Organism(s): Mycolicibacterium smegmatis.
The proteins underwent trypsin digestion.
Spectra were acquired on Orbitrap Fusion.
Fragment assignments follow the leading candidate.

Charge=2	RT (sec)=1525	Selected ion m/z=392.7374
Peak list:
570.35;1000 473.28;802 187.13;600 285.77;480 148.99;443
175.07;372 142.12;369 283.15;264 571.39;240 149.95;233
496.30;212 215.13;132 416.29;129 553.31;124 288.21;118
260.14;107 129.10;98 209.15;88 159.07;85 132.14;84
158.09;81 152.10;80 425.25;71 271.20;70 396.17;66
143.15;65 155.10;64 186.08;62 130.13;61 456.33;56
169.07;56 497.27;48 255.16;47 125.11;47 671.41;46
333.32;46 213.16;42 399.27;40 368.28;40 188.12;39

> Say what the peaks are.
- 288.21: y(2)
- 473.28: y(4)
- 570.35: y(5)
- 671.41: y(6)
- 215.13: b(2)
- 497.27: b(5)
- 158.09: y(1)-17
- 553.31: y(5)-17

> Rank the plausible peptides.
1) ITPGQIR (99%)